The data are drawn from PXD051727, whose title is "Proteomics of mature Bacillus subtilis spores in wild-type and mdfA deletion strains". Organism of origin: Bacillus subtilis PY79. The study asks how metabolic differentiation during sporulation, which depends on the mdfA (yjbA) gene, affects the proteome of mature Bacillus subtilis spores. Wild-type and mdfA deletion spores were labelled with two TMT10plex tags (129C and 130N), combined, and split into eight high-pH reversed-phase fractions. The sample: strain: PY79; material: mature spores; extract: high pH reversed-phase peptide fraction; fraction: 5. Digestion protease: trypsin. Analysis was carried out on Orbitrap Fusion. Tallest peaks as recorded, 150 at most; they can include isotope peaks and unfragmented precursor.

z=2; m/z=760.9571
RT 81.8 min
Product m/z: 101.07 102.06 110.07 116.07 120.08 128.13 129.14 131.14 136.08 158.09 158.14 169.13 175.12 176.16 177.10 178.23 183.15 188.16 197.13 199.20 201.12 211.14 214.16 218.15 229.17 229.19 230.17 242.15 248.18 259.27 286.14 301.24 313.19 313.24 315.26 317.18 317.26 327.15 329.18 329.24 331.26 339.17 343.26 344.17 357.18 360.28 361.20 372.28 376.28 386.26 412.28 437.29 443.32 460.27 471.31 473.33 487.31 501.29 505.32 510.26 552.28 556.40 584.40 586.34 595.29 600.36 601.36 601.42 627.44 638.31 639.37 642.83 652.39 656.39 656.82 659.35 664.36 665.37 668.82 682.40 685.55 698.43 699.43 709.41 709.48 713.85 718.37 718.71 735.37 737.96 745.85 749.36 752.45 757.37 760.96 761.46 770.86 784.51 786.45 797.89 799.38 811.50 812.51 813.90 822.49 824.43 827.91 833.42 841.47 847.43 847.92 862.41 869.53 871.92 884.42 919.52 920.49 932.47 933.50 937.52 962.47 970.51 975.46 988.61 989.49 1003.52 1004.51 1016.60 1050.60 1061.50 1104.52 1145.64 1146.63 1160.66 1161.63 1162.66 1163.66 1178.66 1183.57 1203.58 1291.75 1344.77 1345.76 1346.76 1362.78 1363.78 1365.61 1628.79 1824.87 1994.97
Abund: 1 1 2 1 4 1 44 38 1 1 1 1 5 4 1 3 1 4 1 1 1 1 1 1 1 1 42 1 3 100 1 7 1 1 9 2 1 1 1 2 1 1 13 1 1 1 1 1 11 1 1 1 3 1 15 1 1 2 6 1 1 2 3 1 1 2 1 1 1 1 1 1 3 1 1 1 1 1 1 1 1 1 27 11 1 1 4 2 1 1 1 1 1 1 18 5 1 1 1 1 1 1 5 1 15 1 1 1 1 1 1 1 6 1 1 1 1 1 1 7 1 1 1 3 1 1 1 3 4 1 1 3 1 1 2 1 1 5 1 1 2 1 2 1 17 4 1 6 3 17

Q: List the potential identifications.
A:
* [TMT6plex]-LQLDLGFEK[TMT6plex] | 0.99

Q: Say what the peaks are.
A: 129.14 reporter | 230.17 intact tag | 131.14 reporter | 699.43 b_4 | 760.96 prec²⁺ | 471.31 b_2 | 822.49 y_5 | 343.26 b_1 | 376.28 y_1 | 709.41 y_4 | 315.26 a_1 | 937.52 y_6 | 869.53 b_6 | 505.32 y_2 | 761.46 prec²⁺ iso1 | 812.51 b_5 | 1178.66 y_8 | 1050.60 y_7 | 120.08 immonium F | 584.40 b_3 | 652.39 y_3 | 443.32 a_2 | 1145.64 b_8 | 988.61 a_7 | 1016.60 b_7 | 556.40 a_3 | 1161.63 y_8-NH3 | 752.45 prec-NH3²⁺ | 357.18 int. QLD | 784.51 a_5 | 128.13 reporter | 682.40 b_4-NH3 | 1160.66 y_8-H2O | 920.49 y_6-NH3 | 102.06 immonium E | 487.31 y_2-H2O | 101.07 immonium Q | 286.14 int. DLG

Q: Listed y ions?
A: y1, y2, y3, y4, y5, y6, y7 and y8.

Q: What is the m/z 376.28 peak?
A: m/z 376.28 represents y_1, namely the last residue (K), charge 1+.

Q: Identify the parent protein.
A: Methionine--tRNA ligase (metG, P37465), residues 590 to 598.